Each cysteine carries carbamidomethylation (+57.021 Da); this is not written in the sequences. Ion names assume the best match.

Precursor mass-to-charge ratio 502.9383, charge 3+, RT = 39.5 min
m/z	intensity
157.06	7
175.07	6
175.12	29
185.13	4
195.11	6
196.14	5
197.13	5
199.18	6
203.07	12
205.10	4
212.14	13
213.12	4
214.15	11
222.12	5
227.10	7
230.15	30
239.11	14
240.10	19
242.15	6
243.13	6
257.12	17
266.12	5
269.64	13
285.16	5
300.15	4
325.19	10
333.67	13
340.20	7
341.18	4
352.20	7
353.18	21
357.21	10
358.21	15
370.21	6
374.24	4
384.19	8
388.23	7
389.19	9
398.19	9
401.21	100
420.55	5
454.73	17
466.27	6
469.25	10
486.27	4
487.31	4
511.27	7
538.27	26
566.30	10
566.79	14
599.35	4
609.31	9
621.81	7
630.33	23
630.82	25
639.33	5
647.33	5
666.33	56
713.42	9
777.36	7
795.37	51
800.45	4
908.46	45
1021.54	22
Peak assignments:
401.21: y3
666.33: y6
795.37: y7
908.46: y8
230.15: b2
175.12: y1
538.27: y4
630.82: y11-NH3 2+
630.33: y11-H2O 2+
1021.54: y9
454.73: y8 2+
257.12: internal QQ
358.21: b3
566.79: y10-NH3 2+
333.67: y6 2+
269.64: y4 2+
212.14: b2-H2O
214.15: internal QI-CO
566.30: y10-H2O 2+
469.25: y12 3+
389.19: y7-H2O 2+
609.31: y5
398.19: y7 2+
384.19: y3-NH3
340.20: b3-H2O
227.10: internal PE
511.27: y9 2+
777.36: y7-H2O
243.13: internal LE
370.21: internal QQI
242.15: internal QI
266.12: internal GAH
639.33: y11 2+
599.35: b5
486.27: b4
300.15: internal LEG
213.12: b2-NH3
341.18: b3-NH3
Likeliest peptide: TKQQILEGAHPER
Probability correct: 99%
Mods: none
Elemental formula: C64H107N21O21
Precursor mass error: -1.3 ppm
Intensity explained: 77%
Bond coverage: 11 of 12
Measured neutral mass: 1505.793 Da

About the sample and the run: Organisms in this study: Alteromonas macleodii and Ruegeria pomeroyi DSS-3. Conditions of this sample: strain: DSS-3; material: cells; medium: acetate. The peptides result from digestion with trypsin. Instrument used: Orbitrap Fusion.